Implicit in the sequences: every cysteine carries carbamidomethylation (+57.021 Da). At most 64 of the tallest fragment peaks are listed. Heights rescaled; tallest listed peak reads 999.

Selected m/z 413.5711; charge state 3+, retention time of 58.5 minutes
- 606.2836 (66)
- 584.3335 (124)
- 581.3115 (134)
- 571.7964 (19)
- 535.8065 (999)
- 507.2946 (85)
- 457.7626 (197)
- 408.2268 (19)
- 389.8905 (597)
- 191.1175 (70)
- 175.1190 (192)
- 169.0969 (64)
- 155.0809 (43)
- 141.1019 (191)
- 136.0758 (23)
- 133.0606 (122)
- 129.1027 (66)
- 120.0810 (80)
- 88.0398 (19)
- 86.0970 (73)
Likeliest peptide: APGVVNEQLRR
Chance of being right: 99%
Modified residues: none; Precursor error: +1.9 ppm; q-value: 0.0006; Neutral mass: 1237.691 Da
Assigned peaks: 535.81: y9++; 389.89: y10+++; 457.76: y7++; 175.12: y1; 141.10: a2; 584.33: y10++; 507.29: y8++; 86.10: L/I immonium; 169.10: b2; 155.08: PG internal; 408.23: y6++

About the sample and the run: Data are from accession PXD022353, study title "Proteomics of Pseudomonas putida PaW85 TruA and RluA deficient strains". Species of origin: Pseudomonas putida KT2440. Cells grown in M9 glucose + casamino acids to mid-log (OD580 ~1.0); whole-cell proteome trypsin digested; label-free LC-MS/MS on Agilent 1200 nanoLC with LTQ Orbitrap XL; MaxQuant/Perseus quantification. The sample: strain: PaW85 (KT2440 isogenic); material: whole cells; genotype: truA deletion; medium: M9 glucose + casamino acids; time: mid-log phase. Peptides were generated by digestion with trypsin. For these measurements the instrument was LTQ Orbitrap XL.